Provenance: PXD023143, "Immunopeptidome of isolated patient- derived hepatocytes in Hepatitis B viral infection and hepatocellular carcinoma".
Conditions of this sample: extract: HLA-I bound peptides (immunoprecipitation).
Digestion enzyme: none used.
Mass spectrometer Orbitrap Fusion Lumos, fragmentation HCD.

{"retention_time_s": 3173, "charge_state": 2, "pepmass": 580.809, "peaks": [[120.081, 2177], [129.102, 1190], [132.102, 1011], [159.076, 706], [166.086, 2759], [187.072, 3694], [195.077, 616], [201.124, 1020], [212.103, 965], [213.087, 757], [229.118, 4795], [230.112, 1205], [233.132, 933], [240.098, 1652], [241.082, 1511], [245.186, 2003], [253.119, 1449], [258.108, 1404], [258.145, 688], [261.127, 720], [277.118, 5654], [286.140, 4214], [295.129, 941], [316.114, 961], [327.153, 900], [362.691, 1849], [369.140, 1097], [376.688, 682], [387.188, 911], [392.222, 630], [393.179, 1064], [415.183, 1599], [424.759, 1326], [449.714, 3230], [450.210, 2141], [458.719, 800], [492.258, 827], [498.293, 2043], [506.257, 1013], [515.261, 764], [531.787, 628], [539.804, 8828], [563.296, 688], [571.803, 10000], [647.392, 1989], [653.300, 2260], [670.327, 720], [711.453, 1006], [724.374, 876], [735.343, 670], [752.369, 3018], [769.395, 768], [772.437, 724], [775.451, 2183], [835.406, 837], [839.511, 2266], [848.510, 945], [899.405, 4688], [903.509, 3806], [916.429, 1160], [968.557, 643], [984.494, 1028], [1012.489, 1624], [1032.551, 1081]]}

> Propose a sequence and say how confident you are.
QEQQRVM[Oxidation]LL (prob. 0.99)

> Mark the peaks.
m/z 132.102: y1+
m/z 230.112: a2+
m/z 233.132: internal M[Oxidation]L-CO
m/z 240.098: b2-H2O+
m/z 241.082: b2-NH3+
m/z 245.186: y2+
m/z 258.108: b2+
m/z 261.127: internal M[Oxidation]L
m/z 327.153: b5-NH3++
m/z 369.140: b3-NH3+
m/z 376.688: b6-NH3++
m/z 392.222: y3+
m/z 449.714: b7-H2O++
m/z 450.210: b7-NH3++
m/z 458.719: b7++
m/z 506.257: b8-H2O++
m/z 515.261: b8++
m/z 571.803: p-H2O++
m/z 647.392: y5+
m/z 653.300: b5-NH3+
m/z 670.327: b5+
m/z 711.453: y6-CH4SO+
m/z 752.369: b6-NH3+
m/z 769.395: b6+
m/z 775.451: y6+
m/z 839.511: y7-CH4SO+
m/z 899.405: b7-NH3+
m/z 903.509: y7+
m/z 916.429: b7+
m/z 968.557: y8-CH4SO+
m/z 1012.489: b8-NH3+
m/z 1032.551: y8+

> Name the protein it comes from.
Receptor-type tyrosine-protein phosphatase epsilon (PTPRE, P23469), residues 94 to 102.